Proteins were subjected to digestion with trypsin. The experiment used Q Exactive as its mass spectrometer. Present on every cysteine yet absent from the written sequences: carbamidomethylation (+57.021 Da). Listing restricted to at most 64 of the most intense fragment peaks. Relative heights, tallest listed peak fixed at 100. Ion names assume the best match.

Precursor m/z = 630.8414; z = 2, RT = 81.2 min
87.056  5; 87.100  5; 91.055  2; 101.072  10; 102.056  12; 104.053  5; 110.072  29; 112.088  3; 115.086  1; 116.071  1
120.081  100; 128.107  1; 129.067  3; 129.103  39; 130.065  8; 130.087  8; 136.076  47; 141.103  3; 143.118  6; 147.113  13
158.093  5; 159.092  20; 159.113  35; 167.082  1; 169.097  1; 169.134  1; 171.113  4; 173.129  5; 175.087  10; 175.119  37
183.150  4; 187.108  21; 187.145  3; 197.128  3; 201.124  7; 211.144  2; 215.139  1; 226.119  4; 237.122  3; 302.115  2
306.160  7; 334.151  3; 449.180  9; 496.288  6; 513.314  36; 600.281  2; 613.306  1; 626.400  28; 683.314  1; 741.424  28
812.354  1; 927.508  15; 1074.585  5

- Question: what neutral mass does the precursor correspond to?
  1259.668 Da, from (m/z − 1.00728) × 2.

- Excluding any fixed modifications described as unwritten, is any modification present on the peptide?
  Nope.

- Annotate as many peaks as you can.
  101.072 -> internal AG-CO; 112.088 -> imm(R-NH3); 120.081 -> imm(F); 129.067 -> internal AG; 143.118 -> internal GI-CO; 158.093 -> y1-NH3; 159.092 -> imm(W); 159.113 -> a2; 169.097 -> b2-H2O; 171.113 -> internal GI; 175.119 -> y1; 183.150 -> internal IP-CO; 187.108 -> b2; 211.144 -> internal IP; 226.119 -> internal PAG; 302.115 -> internal WD; 449.180 -> internal FWD; 496.288 -> y5-NH3; 513.314 -> y5; 626.400 -> y6; 741.424 -> y7; 927.508 -> y8; 1074.585 -> y9

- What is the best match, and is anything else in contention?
  1. SVFWDIPAGIR [99%]

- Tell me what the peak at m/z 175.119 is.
  The identity of the m/z 175.119 peak is y1: the last residue (R), charge 1+.

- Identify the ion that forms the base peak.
  You are looking at imm(F) at m/z 120.081, which corresponds to the immonium ion of phenylalanine.

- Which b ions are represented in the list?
  b2.

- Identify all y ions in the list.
  y1, y5, y6, y7, y8 and y9.